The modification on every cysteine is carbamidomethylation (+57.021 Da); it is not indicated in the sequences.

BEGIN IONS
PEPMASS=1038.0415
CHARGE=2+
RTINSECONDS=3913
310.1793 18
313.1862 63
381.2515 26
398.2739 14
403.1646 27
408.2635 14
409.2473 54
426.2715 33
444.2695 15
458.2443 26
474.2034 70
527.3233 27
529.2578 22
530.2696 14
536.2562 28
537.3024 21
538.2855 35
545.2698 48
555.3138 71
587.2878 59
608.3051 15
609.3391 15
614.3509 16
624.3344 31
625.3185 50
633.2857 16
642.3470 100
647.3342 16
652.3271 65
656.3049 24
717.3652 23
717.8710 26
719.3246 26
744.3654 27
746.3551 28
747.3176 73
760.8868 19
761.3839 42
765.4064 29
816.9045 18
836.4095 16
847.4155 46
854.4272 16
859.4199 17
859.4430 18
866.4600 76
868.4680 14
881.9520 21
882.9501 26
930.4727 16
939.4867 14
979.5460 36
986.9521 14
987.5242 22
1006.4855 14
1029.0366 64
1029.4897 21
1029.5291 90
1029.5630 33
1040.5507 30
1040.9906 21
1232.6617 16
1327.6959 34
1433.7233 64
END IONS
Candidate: QAIIESPDNQLTLNEVYK (prob. 0.99)
Elemental formula: C91H147N23O32 | Calculated monoisotopic mass: 2074.0582 Da | Backbone bonds with an ion: 12 of 17 | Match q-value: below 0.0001 | Order taken from the database: Q1-I3, P7-D8, N9-Q10, Y17-K18
What each peak is: b6 642.3470, precursor-NH3++ 1029.5291, y7 866.4600, b5 555.3138, y5 652.3271, precursor-H2O++ 1029.0366, y12 1433.7233, b3 313.1862, y3 409.2473, b6-NH3 625.3185, y8 979.5460, y4 538.2855, b4 426.2715, b6-H2O 624.3344, y6 765.4064, y12++ isotope 717.8710, y12++ 717.3652, b5-H2O 537.3024, y15++ 881.9520, y13++ 760.8868, y2 310.1793, y14-NH3++ 816.9045, a6 614.3509, b8 854.4272, b8-H2O 836.4095, a4 398.2739, b4-H2O 408.2635

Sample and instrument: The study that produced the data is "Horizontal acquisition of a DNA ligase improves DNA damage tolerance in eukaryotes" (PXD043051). Organism of origin: Adineta vaga. Experimental condition: material: whole animal soluble protein extract. The enzyme used for digestion was trypsin. The experiment used timsTOF Pro as its mass spectrometer.